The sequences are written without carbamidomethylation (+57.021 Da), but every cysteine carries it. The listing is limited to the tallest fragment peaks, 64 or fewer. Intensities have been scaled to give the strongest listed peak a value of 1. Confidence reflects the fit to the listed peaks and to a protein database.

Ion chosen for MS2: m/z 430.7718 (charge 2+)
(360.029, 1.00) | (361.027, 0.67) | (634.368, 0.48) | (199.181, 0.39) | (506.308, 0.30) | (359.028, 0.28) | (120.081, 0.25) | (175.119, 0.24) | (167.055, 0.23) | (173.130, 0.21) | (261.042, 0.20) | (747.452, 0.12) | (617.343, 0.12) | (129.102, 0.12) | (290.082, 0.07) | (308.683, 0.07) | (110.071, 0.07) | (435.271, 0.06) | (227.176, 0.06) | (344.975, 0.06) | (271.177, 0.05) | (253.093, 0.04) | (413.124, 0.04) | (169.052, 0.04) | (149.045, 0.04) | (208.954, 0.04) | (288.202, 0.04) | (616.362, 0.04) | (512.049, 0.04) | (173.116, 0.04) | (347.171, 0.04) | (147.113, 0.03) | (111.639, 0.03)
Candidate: LLQAFLR - 99%
Chemical formula: C41H69N11O9
Monoisotopic mass: 859.5280 Da
From protein: Importin N-terminal domain-containing protein (A0A3Q7ELJ8)
Taxon: Solanum lycopersicum
Labelled peaks: 120.081 imm(F), 175.119 y1, 199.181 a2, 227.176 b2, 271.177 y2-NH3, 288.202 y2, 347.171 int. QAF, 435.271 y3, 506.308 y4, 617.343 y5-NH3, 634.368 y5, 747.452 y6

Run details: The sample was taken from Solanum lycopersicum. Conditions of this sample: strain: Micro-Tom; material: stamens from 10 mm floral buds. Digested with trypsin. The spectra were recorded on Q Exactive.